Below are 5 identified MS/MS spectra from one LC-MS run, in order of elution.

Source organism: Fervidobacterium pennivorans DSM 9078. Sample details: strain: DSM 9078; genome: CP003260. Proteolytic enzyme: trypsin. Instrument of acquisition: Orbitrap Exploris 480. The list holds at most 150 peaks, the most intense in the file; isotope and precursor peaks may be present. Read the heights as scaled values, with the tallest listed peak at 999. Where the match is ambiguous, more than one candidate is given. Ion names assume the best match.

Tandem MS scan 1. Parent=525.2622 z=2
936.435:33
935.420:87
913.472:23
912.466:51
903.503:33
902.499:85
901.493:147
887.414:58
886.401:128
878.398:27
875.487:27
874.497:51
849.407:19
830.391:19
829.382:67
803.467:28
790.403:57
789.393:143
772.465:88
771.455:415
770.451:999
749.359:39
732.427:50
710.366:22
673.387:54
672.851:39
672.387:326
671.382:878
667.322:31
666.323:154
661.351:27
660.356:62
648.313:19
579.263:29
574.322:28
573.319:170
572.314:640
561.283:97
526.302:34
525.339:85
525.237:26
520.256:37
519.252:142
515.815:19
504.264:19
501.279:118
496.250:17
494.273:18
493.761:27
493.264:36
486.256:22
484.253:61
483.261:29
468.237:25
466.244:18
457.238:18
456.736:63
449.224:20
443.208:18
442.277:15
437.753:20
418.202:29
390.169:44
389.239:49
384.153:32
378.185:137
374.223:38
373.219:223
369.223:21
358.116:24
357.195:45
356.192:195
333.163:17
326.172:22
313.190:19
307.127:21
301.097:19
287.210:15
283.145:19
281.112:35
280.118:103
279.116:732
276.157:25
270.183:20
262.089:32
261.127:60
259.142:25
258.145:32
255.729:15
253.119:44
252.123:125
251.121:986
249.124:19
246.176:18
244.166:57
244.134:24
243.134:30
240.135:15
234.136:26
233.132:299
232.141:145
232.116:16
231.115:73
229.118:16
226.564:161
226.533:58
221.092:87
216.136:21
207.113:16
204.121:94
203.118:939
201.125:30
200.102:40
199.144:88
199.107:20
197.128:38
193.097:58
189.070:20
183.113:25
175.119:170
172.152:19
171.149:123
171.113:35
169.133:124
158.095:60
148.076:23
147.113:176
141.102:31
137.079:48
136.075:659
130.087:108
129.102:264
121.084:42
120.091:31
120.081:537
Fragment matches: 147.113 (y1 +K); 276.157 (y2 +E); 389.239 (y3 +L); 504.264 (y4 +D); 561.283 (y5 +G); 660.356 (y6 +V); 789.393 (y7 +E); 261.127 (b2 +M[Oxidation]I); 390.169 (b3 +E); 129.102 (y1-18); 130.087 (y1-17); 258.145 (y2-18); 486.256 (y4-18); 197.128 (b2-64); 326.172 (b3-64); 710.366 (b7-64); 233.132 (a2); 493.264 (p-64^2+); 234.136 (a2 isotope); 493.761 (p-64^2+ isotope); 790.403 (y7 isotope)
Possible sequences:
  M[Oxidation]IEVGDLEK (probable)
Another precursor seems to contribute: FMVVAQPTR (2+, m/z 524.78): 175.119 (y1); 279.116 (b2); 373.219 (y3); 378.185 (b3); 501.279 (y4); 572.314 (y5); 671.382 (y6); 770.451 (y7); 901.493 (y8)

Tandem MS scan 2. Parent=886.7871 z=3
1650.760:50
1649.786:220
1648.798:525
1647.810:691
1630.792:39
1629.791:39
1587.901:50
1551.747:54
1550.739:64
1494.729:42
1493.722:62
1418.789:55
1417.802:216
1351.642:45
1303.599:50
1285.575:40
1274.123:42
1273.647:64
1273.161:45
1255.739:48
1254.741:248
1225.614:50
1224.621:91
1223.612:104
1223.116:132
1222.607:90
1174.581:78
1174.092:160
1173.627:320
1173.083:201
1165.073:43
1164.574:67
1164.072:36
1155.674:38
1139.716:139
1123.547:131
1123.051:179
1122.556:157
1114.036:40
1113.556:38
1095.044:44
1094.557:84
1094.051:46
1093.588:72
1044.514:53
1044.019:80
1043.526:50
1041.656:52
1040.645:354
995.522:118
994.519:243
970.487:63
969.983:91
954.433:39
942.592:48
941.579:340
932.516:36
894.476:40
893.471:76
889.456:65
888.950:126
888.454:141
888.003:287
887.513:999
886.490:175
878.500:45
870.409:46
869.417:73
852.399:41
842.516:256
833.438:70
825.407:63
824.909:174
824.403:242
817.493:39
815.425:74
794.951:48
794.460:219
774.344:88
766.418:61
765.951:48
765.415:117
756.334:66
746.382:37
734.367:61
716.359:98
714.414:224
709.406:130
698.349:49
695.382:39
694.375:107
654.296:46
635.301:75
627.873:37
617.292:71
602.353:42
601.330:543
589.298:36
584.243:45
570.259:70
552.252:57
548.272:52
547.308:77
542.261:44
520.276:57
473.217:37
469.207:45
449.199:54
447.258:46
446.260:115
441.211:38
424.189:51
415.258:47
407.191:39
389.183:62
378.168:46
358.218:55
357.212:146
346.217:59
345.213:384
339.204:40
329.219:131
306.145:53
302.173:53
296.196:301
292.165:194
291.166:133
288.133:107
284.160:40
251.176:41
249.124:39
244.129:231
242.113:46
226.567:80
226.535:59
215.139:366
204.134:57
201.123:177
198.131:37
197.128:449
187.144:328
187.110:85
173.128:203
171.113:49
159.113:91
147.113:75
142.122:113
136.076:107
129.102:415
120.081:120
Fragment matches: 147.113 (y1 +K); 345.213 (y3 +PT); 446.260 (y4 +T); 547.308 (y5 +T); 694.375 (y6 +F); 765.415 (y7 +A); 893.471 (y8 +Q); 994.519 (y9 +T); 1093.588 (y10 +V); 1493.722 (y14); 1550.739 (y15 +G); 1647.810 (y16 +P); 824.403 (y16^2+); 888.454 (y17^2+ +K); 969.983 (y18^2+ +Y); 1043.526 (y19^2+ +F); 1094.051 (y20^2+ +T); 1122.556 (y21^2+ +G); 1173.083 (y22^2+ +T); 1222.607 (y23^2+ +V); 215.139 (b2 +IT); 415.258 (b4 +VT); 129.102 (y1-18); 1629.791 (y16-18); 1113.556 (y21-18^2+); 1114.036 (y21-17^2+); 1164.072 (y22-18^2+); 1164.574 (y22-17^2+); 197.128 (b2-18); 296.196 (b3-18); 187.144 (a2); 284.160 (internal TVT-18); 288.133 (internal GTF-18); 302.173 (internal TVT); 306.145 (internal GTF); 407.191 (internal TGTF); 469.207 (internal GTFY); 120.081 (immonium F); 136.076 (immonium Y); 198.131 (b2-18 isotope); 346.217 (y3 isotope); 695.382 (y6 isotope); 766.418 (y7 isotope); 824.909 (y16^2+ isotope); 825.407 (y16^2+ 2nd isotope); 888.950 (y17^2+ isotope); 889.456 (y17^2+ 2nd isotope); 894.476 (y8 isotope); 970.487 (y18^2+ isotope); 995.522 (y9 isotope); 1044.019 (y19^2+ isotope); 1044.514 (y19^2+ 2nd isotope); 1094.557 (y20^2+ isotope); 1123.051 (y21^2+ isotope); 1123.547 (y21^2+ 2nd isotope); 1165.073 (y22-17^2+ isotope); 1223.116 (y23^2+ isotope); 1223.612 (y23^2+ 2nd isotope); 1494.729 (y14 isotope); 1551.747 (y15 isotope); 1630.792 (y16-18 isotope)
Possible sequences:
  ITVTGTFYKPGPGDMVTQAFTTPTK (secure)

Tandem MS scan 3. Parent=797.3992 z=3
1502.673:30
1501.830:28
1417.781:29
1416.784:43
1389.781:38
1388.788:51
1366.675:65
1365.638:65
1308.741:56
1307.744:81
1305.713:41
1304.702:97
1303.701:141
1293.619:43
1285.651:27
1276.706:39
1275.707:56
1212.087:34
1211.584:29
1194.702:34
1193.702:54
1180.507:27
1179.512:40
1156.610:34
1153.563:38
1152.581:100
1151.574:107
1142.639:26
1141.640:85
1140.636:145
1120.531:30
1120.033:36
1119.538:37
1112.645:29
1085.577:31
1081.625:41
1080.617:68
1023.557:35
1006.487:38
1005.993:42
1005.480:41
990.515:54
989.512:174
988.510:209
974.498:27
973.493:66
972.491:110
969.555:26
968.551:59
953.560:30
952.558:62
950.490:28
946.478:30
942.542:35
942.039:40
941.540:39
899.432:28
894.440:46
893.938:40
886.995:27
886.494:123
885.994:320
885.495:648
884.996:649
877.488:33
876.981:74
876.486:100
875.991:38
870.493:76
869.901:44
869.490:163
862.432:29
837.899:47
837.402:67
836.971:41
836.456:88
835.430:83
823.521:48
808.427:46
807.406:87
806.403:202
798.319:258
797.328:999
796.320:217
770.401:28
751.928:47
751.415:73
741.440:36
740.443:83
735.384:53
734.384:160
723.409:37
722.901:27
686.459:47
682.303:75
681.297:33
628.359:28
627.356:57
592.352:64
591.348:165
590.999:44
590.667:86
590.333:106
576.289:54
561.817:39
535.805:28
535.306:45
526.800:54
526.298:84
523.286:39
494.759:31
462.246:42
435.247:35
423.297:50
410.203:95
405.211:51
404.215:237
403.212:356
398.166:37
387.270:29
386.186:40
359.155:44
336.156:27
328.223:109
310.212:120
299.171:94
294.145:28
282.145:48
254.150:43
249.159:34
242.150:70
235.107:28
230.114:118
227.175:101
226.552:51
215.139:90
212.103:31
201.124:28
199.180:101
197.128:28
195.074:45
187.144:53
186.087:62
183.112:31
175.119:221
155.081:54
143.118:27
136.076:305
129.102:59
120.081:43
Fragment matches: 175.119 (y1 +R); 734.384 (y6); 835.430 (y7 +T); 972.491 (y8 +H); 1085.577 (y9 +I); 1156.610 (y10 +A); 1285.651 (y11 +E); 186.087 (b2 +QG); 299.171 (b3 +I); 282.145 (b3-17); 410.203 (b4-17); 523.286 (b5-17); 120.081 (immonium F); 735.384 (y6 isotope); 973.493 (y8 isotope); 974.498 (y8 2nd isotope)
Possible sequences:
  QGIQLLGM[Oxidation]M[Oxidation]TEAIHTPFLSDR (probable)
Another precursor seems to contribute: IITIYPNADPSFIK (2+, m/z 796.44): 227.175 (b2); 328.223 (b3); 591.348 (y5); 988.510 (y9); 1151.574 (y10)

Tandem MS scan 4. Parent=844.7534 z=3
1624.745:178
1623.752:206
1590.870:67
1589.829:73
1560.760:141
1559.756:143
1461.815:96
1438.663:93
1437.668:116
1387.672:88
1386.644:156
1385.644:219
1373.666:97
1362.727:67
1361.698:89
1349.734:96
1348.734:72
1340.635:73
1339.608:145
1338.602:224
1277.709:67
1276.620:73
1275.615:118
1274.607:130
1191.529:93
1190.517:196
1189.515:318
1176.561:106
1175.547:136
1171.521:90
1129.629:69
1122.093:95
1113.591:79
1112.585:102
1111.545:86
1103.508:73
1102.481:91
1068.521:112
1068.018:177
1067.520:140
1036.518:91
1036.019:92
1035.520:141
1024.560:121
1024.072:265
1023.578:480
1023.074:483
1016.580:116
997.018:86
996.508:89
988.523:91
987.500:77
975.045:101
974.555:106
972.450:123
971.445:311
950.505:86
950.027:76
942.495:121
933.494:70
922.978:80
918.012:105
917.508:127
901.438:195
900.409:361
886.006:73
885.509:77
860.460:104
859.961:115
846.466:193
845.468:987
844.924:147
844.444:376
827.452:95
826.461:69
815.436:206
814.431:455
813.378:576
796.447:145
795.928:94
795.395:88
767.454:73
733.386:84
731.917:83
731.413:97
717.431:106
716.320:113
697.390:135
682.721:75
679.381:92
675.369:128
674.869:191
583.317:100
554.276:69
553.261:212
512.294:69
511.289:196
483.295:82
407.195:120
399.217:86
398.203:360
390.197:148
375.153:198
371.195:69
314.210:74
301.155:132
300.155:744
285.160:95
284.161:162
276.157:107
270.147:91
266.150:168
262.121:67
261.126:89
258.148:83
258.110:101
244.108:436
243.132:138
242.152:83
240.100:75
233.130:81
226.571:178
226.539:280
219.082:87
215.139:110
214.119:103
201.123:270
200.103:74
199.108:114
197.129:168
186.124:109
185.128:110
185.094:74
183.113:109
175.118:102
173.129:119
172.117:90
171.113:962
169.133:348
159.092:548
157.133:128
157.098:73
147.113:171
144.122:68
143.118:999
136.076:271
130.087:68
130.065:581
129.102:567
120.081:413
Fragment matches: 147.113 (y1 +K); 183.113 (y3^2+ +AF); 679.381 (y6 +KGE); 1175.547 (y10); 1338.602 (y11 +Y); 1437.668 (y12 +V); 1623.752 (y13 +W); 1067.520 (y18^2+); 171.113 (b2 +GI); 300.155 (b3 +E); 129.102 (y1-18); 130.087 (y1-17); 1111.545 (y10-64); 1274.607 (y11-64); 1373.666 (y12-64); 1559.756 (y13-64); 1035.520 (y18-64^2+); 143.118 (a2); 240.100 (internal GEA-18); 258.110 (internal GEA); 270.147 (internal PTA); 398.203 (internal PTAQ); 511.289 (internal PTAQI); 120.081 (immonium F); 136.076 (immonium Y); 159.092 (immonium W); 144.122 (a2 isotope); 172.117 (b2 isotope); 512.294 (internal PTAQI isotope); 1036.019 (y18-64^2+ isotope); 1036.518 (y18-64^2+ 2nd isotope); 1068.018 (y18^2+ isotope); 1068.521 (y18^2+ 2nd isotope); 1275.615 (y11-64 isotope); 1276.620 (y11-64 2nd isotope); 1339.608 (y11 isotope); 1438.663 (y12 isotope); 1560.760 (y13-64 isotope); 1624.745 (y13 isotope)
Possible sequences:
  GIEVPTAQIWVYSFM[Oxidation]DKGEAFK (probable)

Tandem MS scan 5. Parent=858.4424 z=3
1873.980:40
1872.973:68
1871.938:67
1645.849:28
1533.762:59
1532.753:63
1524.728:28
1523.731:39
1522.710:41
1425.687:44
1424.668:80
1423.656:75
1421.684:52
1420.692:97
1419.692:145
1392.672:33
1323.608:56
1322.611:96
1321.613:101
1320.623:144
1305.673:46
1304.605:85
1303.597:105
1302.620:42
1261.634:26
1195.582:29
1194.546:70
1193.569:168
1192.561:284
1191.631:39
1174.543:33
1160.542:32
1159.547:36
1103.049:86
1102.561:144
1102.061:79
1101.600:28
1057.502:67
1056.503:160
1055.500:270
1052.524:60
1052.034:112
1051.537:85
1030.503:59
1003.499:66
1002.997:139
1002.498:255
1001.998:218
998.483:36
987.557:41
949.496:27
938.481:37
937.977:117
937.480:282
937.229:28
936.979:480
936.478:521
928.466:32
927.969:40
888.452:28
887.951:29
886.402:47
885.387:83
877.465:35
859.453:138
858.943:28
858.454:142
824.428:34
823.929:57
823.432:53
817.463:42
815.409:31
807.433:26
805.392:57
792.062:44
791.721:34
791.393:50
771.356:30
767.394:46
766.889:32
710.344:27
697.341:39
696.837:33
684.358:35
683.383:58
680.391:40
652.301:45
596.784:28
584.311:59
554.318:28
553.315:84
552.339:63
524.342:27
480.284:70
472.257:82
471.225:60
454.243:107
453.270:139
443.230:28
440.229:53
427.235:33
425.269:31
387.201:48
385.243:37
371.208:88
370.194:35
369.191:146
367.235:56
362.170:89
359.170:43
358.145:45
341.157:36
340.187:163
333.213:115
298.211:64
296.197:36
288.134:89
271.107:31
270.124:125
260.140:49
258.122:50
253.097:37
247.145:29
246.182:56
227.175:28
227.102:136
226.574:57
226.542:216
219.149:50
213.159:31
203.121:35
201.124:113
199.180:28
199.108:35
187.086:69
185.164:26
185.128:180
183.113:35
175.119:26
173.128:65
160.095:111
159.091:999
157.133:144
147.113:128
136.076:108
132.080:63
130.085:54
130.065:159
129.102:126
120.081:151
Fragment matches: 147.113 (y1 +K); 246.182 (y2 +V); 333.213 (y3 +S); 480.284 (y4 +F); 771.356 (y6 +C[Carbamidomethyl]M); 885.387 (y7 +N); 998.483 (y8 +I); 1055.500 (y9 +G); 1192.561 (y10 +H); 596.784 (y10^2+); 1320.623 (y11 +Q); 1419.692 (y12 +V); 710.344 (y12^2+); 1532.753 (y13 +L); 766.889 (y13^2+); 1645.849 (y14 +L); 823.432 (y14^2+); 887.951 (y15^2+ +E); 1871.938 (y16 +P); 936.478 (y16^2+); 1001.998 (y17^2+ +M); 1051.537 (y18^2+ +V); 1102.061 (y19^2+ +T); 185.128 (b2 +LA); 371.208 (b3 +W); 472.257 (b4 +T); 129.102 (y1-18); 130.085 (y1-17); 1174.543 (y10-18); 1302.620 (y11-18); 1303.597 (y11-17); 652.301 (y11-17^2+); 927.969 (y16-17^2+); 454.243 (b4-18); 553.315 (b5-18); 684.358 (b6-18); 157.133 (a2); 173.128 (internal TV-28); 183.113 (internal TV-18); 185.164 (internal LV-28); 199.108 (internal PE-28); 199.180 (internal LL-28); 201.124 (internal TV); 213.159 (internal LV); 227.102 (internal PE); 227.175 (internal LL); 258.122 (internal AW); 260.140 (internal WT-28); 270.124 (internal WT-18); 288.134 (internal WT); 340.187 (internal PEL); 358.145 (internal MPE); 359.170 (internal AWT); 369.191 (internal WTV-18); 387.201 (internal WTV); 453.270 (internal PELL); 471.225 (internal MPEL); 552.339 (internal PELLV); 120.081 (immonium F); 159.091 (immonium W); 160.095 (immonium W isotope); 370.194 (internal WTV-18 isotope); 554.318 (b5-18 isotope); 767.394 (y13^2+ isotope); 823.929 (y14^2+ isotope); 824.428 (y14^2+ 2nd isotope); 888.452 (y15^2+ isotope); 928.466 (y16-17^2+ isotope); 936.979 (y16^2+ isotope); 937.480 (y16^2+ 2nd isotope); 937.977 (y16^2+ 3rd isotope); 1002.498 (y17^2+ isotope); 1002.997 (y17^2+ 2nd isotope); 1003.499 (y17^2+ 3rd isotope); 1052.034 (y18^2+ isotope); 1056.503 (y9 isotope); 1057.502 (y9 2nd isotope); 1102.561 (y19^2+ isotope); 1193.569 (y10 isotope); 1304.605 (y11-17 isotope); 1420.692 (y12 isotope); 1421.684 (y12 2nd isotope); 1533.762 (y13 isotope)
Possible sequences:
  LAWTVMPELLVQHGINC[Carbamidomethyl]MFSVK (secure)